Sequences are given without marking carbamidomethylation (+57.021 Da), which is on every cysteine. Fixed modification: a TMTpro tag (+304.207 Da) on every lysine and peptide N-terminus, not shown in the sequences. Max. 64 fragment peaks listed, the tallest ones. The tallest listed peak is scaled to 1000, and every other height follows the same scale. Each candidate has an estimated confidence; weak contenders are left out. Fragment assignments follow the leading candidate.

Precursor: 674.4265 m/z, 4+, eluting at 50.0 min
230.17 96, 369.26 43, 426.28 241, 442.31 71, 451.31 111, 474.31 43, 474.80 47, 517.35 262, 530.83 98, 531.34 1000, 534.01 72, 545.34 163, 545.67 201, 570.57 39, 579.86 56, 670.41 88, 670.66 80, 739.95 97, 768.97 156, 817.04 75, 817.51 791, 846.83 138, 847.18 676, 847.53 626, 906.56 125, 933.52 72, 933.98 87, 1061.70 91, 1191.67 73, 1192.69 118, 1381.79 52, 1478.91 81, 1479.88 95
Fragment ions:
m/z 451.31: y1 +K
m/z 442.31: y2++ +K
m/z 768.97: y9++
m/z 817.51: y10++ +P
m/z 545.34: y10+++
m/z 369.26: b1++ +K
m/z 426.28: b2++ +N
m/z 474.80: b3++ +P
m/z 1061.70: b4 +L
m/z 531.34: b4++
m/z 579.86: b5++ +P
m/z 906.56: b12++
m/z 545.67: y10+++ iso1
Plausible peptides:
1. KNPLPPSVGVVDKK (prob. 0.90)
Formula: C99[13C]28H216N22[15N]8O31
Mass error: -6.7 ppm
Matched intensity: 51%
Bonds covered: 7 of 13
Observed mass: 2693.677 Da
Stretches of unproven order: P6-D12

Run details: Species listed for the study: Homo sapiens and Bos taurus. Recorded for this sample: strain: Expi293; material: cell line tryptic peptides; treatment: Tris quench. Proteins were digested with trypsin. The instrument was Orbitrap Ascend, and the fragmentation method was HCD.